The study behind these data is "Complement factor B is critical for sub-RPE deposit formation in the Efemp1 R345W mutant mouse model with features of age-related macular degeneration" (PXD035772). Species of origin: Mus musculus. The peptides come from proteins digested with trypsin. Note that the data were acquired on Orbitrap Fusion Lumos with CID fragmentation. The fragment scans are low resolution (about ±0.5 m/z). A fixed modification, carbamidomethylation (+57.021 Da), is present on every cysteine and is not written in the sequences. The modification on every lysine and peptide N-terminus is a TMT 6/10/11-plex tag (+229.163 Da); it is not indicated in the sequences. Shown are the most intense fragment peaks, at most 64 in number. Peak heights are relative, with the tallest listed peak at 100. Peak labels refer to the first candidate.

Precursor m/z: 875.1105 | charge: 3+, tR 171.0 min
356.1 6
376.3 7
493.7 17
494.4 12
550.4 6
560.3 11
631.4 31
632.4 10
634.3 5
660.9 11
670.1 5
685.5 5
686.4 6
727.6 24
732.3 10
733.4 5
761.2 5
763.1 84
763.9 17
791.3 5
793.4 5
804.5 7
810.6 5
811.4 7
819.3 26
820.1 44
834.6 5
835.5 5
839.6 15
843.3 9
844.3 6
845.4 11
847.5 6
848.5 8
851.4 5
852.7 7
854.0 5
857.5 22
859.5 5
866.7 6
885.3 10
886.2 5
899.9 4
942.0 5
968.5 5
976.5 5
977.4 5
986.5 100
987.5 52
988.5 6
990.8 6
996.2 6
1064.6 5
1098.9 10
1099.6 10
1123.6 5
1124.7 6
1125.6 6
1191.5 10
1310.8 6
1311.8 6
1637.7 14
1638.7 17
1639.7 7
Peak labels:
y1+ +K	376.3
y4+ +PSA	631.4
y7+ +PEE	986.5
y7++	493.7
y8+ +L	1099.6
y8++	550.4
y17++	996.2
b5+	732.3
b6+ +L	845.4
b7+ +M	976.5
b8+ +M[+15.9949]	1123.6
b12++	727.6
b13++ +A	763.1
b14+ +L	1637.7
b14++	819.3
b20++	1124.7
y7-H2O+	968.5
b11-H2O++	660.9
y4+ 13C	632.4
b5+ 13C	733.4
y7+ 13C	987.5
Peptide: NGMTVLMM[+15.9949]GSADALPEEPSAK, 70% / NGMTVLM[+15.9949]MGSADALPEEPSAK, 15%
Localization is not certain.
From protein: Ubiquitin carboxyl-terminal hydrolase 14 (Usp14, Q9JMA1)
Species: Mus musculus
Observed mass: 2622.310 Da